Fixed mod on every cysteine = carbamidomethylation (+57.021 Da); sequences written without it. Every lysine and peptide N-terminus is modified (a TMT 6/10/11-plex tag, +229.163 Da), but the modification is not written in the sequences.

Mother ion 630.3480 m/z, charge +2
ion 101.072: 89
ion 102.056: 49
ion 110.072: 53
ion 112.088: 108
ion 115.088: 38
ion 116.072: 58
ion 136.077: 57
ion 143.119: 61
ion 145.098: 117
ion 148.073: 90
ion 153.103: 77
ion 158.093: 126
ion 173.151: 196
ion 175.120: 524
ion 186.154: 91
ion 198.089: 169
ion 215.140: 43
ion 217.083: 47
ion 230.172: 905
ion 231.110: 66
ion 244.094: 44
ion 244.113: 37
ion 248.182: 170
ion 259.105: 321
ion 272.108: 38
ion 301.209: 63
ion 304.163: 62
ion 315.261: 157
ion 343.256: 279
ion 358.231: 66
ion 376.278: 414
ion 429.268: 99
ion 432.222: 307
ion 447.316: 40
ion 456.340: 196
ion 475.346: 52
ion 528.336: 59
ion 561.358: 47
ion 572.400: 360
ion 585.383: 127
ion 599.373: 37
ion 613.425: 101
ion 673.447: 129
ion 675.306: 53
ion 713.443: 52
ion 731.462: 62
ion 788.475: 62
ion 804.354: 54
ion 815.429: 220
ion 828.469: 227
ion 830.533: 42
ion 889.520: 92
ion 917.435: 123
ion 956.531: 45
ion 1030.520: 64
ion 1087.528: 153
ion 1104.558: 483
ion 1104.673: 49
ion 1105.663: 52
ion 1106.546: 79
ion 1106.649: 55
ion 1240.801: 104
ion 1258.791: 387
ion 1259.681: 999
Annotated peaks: y1 = 175.12, y2 = 304.16, y3 = 432.22, y5 = 675.31, y6 = 804.35, y7 = 917.44, b1 = 343.26, b2 = 456.34, b3 = 585.38, b4 = 713.44, b5 = 828.47, b6 = 956.53, y1-NH3 = 158.09, a1 = 315.26, precursor = 1259.68, imm. Q = 101.07, imm. E = 102.06, imm. R-NH3 = 112.09, tag ion = 230.17
Leading candidate: LIEQDQER [fairly high]
PTMs: only the fixed ones | Theoretical neutral mass: 1258.6720 Da | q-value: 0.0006 | From protein: Trigger factor (tig, Q0KBK5) | Residues: 318-325 | Order not shown by the fragments: none

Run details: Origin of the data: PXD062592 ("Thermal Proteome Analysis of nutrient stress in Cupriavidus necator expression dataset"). Sample species: Cupriavidus necator H16. Conditions of this sample: strain: H16; material: cells. Proteins were digested with trypsin. MS/MS acquired on Q Exactive. Note that fragments of known charge are reported as if singly charged.